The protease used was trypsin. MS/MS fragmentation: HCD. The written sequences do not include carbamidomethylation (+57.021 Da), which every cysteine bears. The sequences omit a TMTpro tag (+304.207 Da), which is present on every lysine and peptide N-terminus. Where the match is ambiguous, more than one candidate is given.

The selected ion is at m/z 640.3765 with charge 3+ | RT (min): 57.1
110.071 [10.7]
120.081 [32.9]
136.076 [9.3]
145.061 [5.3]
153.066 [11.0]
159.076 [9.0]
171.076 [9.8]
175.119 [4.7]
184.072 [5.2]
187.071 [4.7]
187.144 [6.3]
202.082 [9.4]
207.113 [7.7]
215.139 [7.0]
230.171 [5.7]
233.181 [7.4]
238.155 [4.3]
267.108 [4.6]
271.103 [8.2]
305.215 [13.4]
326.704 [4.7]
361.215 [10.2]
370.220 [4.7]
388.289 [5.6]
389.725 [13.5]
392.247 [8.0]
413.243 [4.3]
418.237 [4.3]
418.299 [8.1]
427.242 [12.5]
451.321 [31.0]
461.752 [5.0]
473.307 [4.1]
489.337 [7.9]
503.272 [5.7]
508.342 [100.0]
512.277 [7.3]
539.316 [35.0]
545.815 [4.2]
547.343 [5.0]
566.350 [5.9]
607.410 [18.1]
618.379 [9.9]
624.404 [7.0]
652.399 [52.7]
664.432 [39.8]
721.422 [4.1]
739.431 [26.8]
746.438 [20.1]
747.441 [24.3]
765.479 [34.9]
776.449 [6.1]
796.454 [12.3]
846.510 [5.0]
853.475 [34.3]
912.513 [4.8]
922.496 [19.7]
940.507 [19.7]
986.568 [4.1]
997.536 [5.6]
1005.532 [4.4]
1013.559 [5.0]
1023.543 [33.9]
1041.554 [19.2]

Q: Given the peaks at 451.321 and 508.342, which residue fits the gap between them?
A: Gap 57.021: glycine (G), residue mass 57.021.

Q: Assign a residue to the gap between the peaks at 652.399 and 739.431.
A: The difference is 87.032, which corresponds to serine (S), residue mass 87.032.

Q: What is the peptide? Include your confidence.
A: SFISGGSTITGVGK, probability 0.99

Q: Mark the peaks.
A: y1 (451.321) | y2 (508.342) | y3 (607.410) | y4 (664.432) | y5 (765.479) | b1 (392.247) | b2 (539.316) | b3 (652.399) | b4 (739.431) | b5 (796.454) | b6 (853.475) | b7 (940.507) | b8 (1041.554) | b4-18 (721.422) | b7-18 (922.496) | b8-18 (1023.543) | a3 (624.404) | a7 (912.513) | a8 (1013.559) | int. SG (145.061) | int. TG (159.076) | int. SGG-18 (184.072) | int. TI-28 (187.144) | int. SGG (202.082) | int. TI (215.139) | imm(F) (120.081) | whole tag (305.215)

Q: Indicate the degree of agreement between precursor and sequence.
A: m/z (calc) = 640.3746; error = +2.9 ppm.

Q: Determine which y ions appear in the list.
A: y1, y2, y3, y4 and y5.